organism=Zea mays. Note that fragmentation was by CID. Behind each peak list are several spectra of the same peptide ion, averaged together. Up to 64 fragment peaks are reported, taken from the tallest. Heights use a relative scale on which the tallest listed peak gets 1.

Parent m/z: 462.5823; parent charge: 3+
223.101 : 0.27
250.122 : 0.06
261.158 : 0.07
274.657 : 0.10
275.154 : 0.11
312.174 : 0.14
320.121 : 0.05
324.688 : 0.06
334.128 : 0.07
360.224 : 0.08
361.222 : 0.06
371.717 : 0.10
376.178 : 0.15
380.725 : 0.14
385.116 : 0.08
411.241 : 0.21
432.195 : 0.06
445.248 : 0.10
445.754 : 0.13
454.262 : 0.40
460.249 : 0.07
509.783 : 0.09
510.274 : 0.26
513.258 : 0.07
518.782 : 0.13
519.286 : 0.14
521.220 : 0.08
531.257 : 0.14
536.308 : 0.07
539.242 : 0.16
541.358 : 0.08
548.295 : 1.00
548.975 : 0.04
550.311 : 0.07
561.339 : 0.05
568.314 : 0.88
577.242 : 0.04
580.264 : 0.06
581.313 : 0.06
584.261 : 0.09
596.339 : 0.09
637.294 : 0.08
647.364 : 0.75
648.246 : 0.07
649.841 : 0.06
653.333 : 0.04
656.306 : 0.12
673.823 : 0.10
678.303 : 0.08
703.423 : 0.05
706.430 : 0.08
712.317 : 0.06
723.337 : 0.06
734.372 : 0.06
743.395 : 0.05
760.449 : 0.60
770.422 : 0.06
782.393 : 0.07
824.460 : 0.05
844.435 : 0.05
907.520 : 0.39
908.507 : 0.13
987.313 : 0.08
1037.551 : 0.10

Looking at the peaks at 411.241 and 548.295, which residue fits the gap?
gap=137.054; residue=histidine (H); residue mass=137.059

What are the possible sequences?
  SYVEFLVHVHR, 99%

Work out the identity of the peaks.
223.101 (a2), 261.158 (int FL), 274.657 (y4^2), 312.174 (y2), 360.224 (int FLV), 376.178 (int VEF), 380.725 (y6^2), 411.241 (y3), 445.754 (y7-NH3^2), 454.262 (y7^2), 509.783 (y8-H2O^2), 510.274 (y8-NH3^2), 518.782 (y8^2), 519.286 (y8^2+i), 539.242 (int YVEF), 548.295 (y4), 568.314 (y9^2), 647.364 (y5), 649.841 (y10^2), 760.449 (y6), 907.520 (y7)

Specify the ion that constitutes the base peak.
m/z 548.295 represents y4, namely the last 4 residues (HVHR), charge 1+.

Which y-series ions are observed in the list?
y2, y3, y4, y5, y6, y7, y8, y9 and y10.

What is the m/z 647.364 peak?
The annotation at m/z 647.364 is y5, which stands for the last 5 residues (VHVHR), charge 1+.